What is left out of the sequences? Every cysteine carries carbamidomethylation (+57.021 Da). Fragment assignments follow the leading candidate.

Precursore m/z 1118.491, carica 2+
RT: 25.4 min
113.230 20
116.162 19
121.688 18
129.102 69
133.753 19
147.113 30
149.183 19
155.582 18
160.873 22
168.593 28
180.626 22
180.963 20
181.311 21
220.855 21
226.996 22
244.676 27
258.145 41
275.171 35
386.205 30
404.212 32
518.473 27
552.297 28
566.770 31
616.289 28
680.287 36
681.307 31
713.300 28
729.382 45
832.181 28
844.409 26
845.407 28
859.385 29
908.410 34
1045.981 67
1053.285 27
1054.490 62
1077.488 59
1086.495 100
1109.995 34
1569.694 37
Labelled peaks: 129.102 y1-H2O, 147.113 y1, 258.145 y2-NH3, 275.171 y2, 386.205 y3-H2O, 404.212 y3, 616.289 y5-CH4SO, 680.287 y5, 713.300 b12-H2O^2, 729.382 y6-CH4SO, 844.409 y7-CH4SO, 908.410 y7, 1086.495 p-CH4SO^2, 1109.995 p-NH3^2, 1569.694 y13-H2O
Likeliest peptide: EM[Oxidation]DEKTDHNVIDIM[Oxidation]EEQK (probable, 90%)
Measured neutral mass: 2234.967 Da

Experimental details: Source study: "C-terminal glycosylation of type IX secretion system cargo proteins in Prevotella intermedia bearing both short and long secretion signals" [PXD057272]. The sample originates from Prevotella intermedia ATCC 25611 = DSM 20706. Recorded for this sample: strain: ATCC 25611; medium: brain-heart infusion and tryptic soy broth with hemin, vitamin K and cysteine; time: 24 h growth. The protease here was trypsin. Spectra were acquired on Orbitrap Fusion Lumos.